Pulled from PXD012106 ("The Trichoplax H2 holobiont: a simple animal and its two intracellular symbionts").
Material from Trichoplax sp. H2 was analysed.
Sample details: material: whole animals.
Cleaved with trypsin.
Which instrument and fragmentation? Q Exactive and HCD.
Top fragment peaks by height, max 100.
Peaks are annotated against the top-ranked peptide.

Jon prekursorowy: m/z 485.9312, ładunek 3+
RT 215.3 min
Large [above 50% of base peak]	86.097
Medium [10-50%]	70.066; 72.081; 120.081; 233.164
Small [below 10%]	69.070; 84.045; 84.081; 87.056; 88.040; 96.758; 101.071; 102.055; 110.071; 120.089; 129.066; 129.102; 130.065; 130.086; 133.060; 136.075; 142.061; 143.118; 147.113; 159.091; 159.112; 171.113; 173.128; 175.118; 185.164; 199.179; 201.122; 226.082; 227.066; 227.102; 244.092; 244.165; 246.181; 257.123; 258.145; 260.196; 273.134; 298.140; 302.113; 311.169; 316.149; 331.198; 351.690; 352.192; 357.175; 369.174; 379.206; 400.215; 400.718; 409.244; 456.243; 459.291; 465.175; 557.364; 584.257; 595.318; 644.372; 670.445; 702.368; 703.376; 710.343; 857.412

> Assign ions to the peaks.
86.097,imm L/I
72.081,imm V
129.102,y1-H2O
147.113,y1
84.045,imm E-H2O
84.081,imm K-NH3
244.092,b2
102.055,imm E
357.175,b3
130.086,y1-NH3
644.372,y6
88.040,a1
101.071,imm Q
456.243,b4
258.145,y2-NH3
257.123,int(GQA)
459.291,y4
226.082,b2-H2O
227.066,b2-NH3

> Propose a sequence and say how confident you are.
DQLVQEVGQALQK
Certainty: 0.99
Probably co-isolated: IFDWYVK (2+), giving y2 246.181, y3 409.244, y4 595.318, y5 710.343, y6 857.412